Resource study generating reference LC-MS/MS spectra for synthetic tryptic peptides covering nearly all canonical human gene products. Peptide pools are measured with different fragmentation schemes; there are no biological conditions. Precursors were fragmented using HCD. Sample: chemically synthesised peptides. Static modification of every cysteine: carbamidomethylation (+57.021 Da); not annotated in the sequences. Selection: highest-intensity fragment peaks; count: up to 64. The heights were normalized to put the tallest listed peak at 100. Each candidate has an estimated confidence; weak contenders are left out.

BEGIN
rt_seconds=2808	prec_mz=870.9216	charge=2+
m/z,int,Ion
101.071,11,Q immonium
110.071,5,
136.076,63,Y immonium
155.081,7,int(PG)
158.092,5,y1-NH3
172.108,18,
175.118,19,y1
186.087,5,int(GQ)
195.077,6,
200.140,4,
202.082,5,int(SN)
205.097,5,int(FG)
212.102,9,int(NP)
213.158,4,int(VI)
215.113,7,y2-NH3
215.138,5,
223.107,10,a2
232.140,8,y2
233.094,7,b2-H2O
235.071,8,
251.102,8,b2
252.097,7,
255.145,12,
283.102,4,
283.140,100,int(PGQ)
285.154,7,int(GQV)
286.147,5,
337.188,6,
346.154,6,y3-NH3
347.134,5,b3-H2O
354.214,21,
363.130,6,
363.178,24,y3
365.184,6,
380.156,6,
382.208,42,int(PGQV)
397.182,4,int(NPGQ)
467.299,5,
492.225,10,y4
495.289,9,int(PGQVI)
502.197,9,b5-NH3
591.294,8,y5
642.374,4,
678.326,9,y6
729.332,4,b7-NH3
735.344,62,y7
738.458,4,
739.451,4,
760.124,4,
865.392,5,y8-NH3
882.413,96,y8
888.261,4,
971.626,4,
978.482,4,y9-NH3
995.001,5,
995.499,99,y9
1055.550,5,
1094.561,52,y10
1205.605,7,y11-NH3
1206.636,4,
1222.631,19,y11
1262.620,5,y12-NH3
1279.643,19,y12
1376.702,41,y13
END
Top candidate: YSNPGQVIFGSVEMGR
Confidence: high, 99%
Lower-ranked matches: n/a
Modified residues: none
Formula: C76H117N21O24S
Calculated monoisotopic mass: 1739.8301 Da
Intensity explained: 83%
Bond coverage: 14 of 15
Observed mass: 1739.829 Da
Order not fixed by the main ion series: Y1-S2